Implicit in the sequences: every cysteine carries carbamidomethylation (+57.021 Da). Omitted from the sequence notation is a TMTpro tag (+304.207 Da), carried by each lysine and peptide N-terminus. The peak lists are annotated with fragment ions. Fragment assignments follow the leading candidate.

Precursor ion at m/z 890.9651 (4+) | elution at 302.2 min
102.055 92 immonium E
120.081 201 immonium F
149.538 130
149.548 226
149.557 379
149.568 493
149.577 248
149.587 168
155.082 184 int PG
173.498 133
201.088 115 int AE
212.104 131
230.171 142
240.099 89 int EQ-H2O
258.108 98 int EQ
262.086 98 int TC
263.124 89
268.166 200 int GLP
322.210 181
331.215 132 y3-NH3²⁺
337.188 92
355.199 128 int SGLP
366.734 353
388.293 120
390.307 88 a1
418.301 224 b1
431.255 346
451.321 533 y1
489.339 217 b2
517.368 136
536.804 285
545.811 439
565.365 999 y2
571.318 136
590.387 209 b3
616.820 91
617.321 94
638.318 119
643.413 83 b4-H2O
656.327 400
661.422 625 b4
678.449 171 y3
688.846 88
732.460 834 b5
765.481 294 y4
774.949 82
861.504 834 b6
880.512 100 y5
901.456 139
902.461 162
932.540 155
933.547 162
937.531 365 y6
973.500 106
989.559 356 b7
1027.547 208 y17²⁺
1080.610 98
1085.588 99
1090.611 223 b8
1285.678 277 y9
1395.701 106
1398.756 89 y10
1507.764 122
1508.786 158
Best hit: LATAAEQTCSGLPGLSSVDISNFGDSINK (secure)
Modifications: only the fixed ones
Share of listed intensity explained: 56%
Bond coverage: 17 of 28
Neutral mass: 3559.831 Da

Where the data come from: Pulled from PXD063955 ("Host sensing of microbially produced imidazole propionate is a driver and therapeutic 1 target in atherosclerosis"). Taxon: Mus musculus. Protease for the digest: trypsin. Note that the data were acquired on Orbitrap Fusion with HCD fragmentation.